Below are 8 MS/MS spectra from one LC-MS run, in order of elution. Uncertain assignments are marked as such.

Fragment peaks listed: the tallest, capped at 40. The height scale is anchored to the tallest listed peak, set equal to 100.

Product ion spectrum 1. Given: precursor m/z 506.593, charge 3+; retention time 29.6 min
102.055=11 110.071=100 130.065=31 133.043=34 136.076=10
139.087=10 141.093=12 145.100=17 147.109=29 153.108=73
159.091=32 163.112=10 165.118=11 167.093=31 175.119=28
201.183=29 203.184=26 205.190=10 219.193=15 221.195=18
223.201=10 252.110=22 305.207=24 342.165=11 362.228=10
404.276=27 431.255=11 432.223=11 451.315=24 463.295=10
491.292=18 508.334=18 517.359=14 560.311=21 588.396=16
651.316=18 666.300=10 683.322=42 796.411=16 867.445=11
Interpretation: (itraq8)-WC(cam)AIGH(cam)QER
Chance of being right: 0.70
Matched peaks: 102.055 [imm E], 110.071 [imm H], 133.043 [imm C(cam)], 159.091 [imm W], 175.119 [y1], 342.165 [y5^2], 432.223 [y3], 463.295 [a1], 491.292 [b1], 651.316 [b2], 666.300 [y5-NH3], 683.322 [y5], 796.411 [y6], 867.445 [y7]

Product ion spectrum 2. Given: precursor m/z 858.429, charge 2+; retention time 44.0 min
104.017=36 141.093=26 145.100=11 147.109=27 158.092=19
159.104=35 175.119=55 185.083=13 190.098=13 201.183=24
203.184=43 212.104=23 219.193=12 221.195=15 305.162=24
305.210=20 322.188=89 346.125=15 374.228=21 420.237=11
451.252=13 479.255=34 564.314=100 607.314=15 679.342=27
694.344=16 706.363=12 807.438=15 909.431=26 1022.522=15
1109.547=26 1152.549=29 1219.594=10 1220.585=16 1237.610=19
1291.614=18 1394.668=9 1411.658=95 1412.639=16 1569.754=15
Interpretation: (itraq8)-C(pam)QSLTEDLEFR
Chance of being right: 0.90
Theoretical neutral mass: 1714.8503 Da
Intensity explained: 55%
Bond coverage: 8 of 10
Matched peaks: 158.092 [y1-NH3], 175.119 [y1], 305.162 [y2-NH3], 305.210 [intact tag], 322.188 [y2], 346.125 [TED internal], 479.255 [b1], 564.314 [y4], 607.314 [b2], 679.342 [y5], 694.344 [b3], 807.438 [b4], 909.431 [y7], 1022.522 [y8], 1109.547 [y9], 1152.549 [b7], 1219.594 [y10-H2O], 1220.585 [y10-NH3], 1237.610 [y10], 1394.668 [b9]

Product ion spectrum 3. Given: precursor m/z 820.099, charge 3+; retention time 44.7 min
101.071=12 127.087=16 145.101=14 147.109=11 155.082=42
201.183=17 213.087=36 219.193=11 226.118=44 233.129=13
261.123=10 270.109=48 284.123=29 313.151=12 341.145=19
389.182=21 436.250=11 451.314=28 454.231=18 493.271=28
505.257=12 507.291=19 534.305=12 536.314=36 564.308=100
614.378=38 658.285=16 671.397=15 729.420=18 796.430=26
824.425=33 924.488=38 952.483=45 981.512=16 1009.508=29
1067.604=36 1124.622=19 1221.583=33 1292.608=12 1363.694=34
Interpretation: (itraq8)-M(cam)APYQGPDAVPGALDYK(itraq8)
Chance of being right: 0.70
Matched peaks: 101.071 [imm Q], 127.087 [GP-CO internal], 155.082 [GP internal], 213.087 [PD internal], 226.118 [PGA internal], 233.129 [PY-CO internal], 261.123 [PY internal], 270.109 [GPD internal], 284.123 [PDA internal], 341.145 [GPDA internal], 389.182 [PYQ internal], 451.314 [y1], 454.231 [PGALD internal], 493.271 [b1], 534.305 [y7^2], 536.314 [a2], 564.308 [b2], 614.378 [y2], 658.285 [PYQGPD internal], 729.420 [y3], 796.430 [a4], 824.425 [b4], 924.488 [a5], 952.483 [b5], 981.512 [a6], 1009.508 [b6], 1067.604 [y7], 1221.583 [b8], 1292.608 [b9]

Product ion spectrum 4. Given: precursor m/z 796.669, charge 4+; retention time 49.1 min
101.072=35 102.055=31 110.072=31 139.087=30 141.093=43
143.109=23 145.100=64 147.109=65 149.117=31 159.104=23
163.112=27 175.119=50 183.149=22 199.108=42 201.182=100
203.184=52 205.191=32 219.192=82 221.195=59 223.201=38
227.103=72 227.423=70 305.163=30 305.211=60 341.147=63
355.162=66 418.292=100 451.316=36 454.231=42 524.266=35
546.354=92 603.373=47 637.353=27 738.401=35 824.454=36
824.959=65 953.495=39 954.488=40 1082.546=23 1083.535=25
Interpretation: (itraq8)-LQGPEEDAAK(itraq8)PEQVESQTLAMFR isolated at M+1
Chance of being right: 0.90
Theoretical neutral mass: 3181.6539 Da
Intensity explained: 43%
Bond coverage: 10 of 22
Matched peaks: 101.072 [imm Q], 102.055 [imm E], 175.119 [y1], 305.163 [y2-NH3], 305.211 [intact tag], 355.162 [PEQ internal], 418.292 [b1], 454.231 [PEQV internal], 524.266 [y4], 546.354 [b2], 603.373 [b3], 637.353 [y5], 738.401 [y6], 824.454 [b10^2], 824.959 [b10^2+i], 953.495 [y8], 1082.546 [y9]

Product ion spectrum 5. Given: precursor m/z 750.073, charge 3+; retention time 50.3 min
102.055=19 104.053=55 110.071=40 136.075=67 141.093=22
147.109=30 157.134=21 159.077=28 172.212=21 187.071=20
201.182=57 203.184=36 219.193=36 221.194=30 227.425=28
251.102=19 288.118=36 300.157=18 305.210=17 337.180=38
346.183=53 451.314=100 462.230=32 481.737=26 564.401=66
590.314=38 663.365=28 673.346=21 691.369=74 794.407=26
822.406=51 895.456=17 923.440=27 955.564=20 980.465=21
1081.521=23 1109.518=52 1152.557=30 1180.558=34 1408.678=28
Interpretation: no confident match

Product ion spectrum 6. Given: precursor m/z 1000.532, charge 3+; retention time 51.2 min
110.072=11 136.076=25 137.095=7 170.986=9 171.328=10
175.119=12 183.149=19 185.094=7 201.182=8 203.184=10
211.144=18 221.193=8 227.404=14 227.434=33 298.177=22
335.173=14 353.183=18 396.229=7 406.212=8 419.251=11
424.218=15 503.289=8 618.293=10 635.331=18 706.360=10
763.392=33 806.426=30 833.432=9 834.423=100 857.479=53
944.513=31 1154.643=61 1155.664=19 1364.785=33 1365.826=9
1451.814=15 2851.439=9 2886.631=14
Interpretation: (itraq8)-NTN(deam)AGAPPGTAYQSPLPLSPGSLSAVAR
Chance of being right: 0.85
Theoretical neutral mass: 2998.5667 Da
Intensity explained: 72%
Bond coverage: 12 of 27
Matched peaks: 136.076 [imm Y], 175.119 [y1], 183.149 [PL-CO internal], 211.144 [PL internal], 298.177 [SPL internal], 353.183 [PPGT internal], 419.251 [b1], 424.218 [PPGTA internal], 503.289 [y5], 618.293 [b3-NH3], 635.331 [b3], 706.360 [b4], 763.392 [b5], 806.426 [a6], 834.423 [b6], 857.479 [y9], 944.513 [y10], 1154.643 [y12], 1364.785 [y14], 1451.814 [y15]

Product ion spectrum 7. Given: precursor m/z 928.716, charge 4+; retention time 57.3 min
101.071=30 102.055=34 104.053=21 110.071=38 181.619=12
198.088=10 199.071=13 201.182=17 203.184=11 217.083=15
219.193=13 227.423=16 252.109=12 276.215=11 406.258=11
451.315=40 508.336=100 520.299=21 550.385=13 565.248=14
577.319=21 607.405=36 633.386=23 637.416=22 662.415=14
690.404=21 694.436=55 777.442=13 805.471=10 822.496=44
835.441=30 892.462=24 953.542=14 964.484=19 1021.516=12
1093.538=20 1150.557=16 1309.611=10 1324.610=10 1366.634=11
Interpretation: no peptide assigned

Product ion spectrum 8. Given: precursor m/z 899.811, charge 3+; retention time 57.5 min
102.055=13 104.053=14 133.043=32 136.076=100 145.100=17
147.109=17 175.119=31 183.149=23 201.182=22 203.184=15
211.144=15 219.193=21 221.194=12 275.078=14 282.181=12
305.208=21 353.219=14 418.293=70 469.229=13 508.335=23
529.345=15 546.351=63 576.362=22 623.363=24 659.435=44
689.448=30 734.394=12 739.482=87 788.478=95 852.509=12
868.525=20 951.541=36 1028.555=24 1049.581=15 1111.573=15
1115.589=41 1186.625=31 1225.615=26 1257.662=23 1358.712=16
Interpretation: (itraq8)-LQLEYC(cam)NLTAASC(cam)EPLAAVLR isolated at M+1
Chance of being right: 0.99
Theoretical neutral mass: 2695.3980 Da
Intensity explained: 75%
Bond coverage: 16 of 20
Matched peaks: 102.055 [imm E], 133.043 [imm C(cam)], 136.076 [imm Y], 175.119 [y1], 183.149 [PL-CO internal], 211.144 [PL internal], 275.078 [C(cam)N internal], 282.181 [PLA internal], 353.219 [PLAA internal], 418.293 [b1], 529.345 [y5], 546.351 [b2], 659.435 [b3], 739.482 [y7], 788.478 [b4], 868.525 [y8], 951.541 [b5], 1028.555 [y9], 1111.573 [b6], 1115.589 [y10], 1186.625 [y11], 1225.615 [b7], 1257.662 [y12], 1358.712 [y13]

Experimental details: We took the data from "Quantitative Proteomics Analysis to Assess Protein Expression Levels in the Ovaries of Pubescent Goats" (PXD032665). Organism: Capra hircus. Sample conditions: strain: Anhui white goat; material: ovary; itraq mix: prepubertal and pubertal ovaries. Digestion protease: trypsin. Analysis was carried out on Q Exactive HF.